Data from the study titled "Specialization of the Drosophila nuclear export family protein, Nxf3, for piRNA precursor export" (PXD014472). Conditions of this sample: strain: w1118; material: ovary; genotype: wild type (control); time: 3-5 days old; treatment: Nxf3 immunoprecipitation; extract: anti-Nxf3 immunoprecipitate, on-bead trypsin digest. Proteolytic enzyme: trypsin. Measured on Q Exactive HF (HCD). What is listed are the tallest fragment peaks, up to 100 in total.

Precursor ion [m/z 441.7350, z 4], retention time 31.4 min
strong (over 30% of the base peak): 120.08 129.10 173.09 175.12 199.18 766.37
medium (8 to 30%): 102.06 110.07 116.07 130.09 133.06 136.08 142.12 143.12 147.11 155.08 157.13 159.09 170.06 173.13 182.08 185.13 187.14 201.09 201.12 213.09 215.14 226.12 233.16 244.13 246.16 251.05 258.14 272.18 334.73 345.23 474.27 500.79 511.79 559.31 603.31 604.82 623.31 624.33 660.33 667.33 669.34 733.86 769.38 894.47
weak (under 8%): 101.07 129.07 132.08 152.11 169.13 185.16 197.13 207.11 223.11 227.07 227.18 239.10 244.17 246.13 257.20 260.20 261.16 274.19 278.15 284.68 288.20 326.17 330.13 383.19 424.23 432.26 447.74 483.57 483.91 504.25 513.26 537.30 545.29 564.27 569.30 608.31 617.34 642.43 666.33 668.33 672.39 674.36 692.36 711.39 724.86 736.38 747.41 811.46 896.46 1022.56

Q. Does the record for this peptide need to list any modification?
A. No.

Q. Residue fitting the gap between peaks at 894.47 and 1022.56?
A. That is a gap of 128.09, so it matches lysine (K) (residue mass 128.09).

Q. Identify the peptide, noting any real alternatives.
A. LIAEEADKKYEEVAR (0.99)

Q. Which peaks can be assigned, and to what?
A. 102.06: immonium E; 136.08: immonium Y; 175.12: y1; 199.18: a2; 227.18: b2; 246.16: y2; 330.13: internal-AEE; 345.23: y3; 447.74: y7^2; 474.27: y4; 511.79: y8^2; 513.26: y13^3; 569.30: y9^2; 603.31: y5; 604.82: y10^2; 660.33: y11-H2O^2; 669.34: y11^2; 724.86: y12-H2O^2; 733.86: y12^2; 766.37: y6; 769.38: y13^2; 894.47: y7; 1022.56: y8

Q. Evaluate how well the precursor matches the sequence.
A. The m/z should be 441.7348 in theory, so the error is +0.4 ppm.

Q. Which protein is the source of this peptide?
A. MIP08601p (Tm1-RA, C1C3D3), residues 121 to 135; the same sequence is also encoded elsewhere (other genes: 1).

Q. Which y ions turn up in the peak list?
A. y1, y2, y3, y4, y5, y6, y7, y8, y9, y10, y11, y12 and y13.

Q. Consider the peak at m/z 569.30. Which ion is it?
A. The peak at m/z 569.30 comes from y9^2, that is, the last 9 residues (DKKYEEVAR), charge 2+.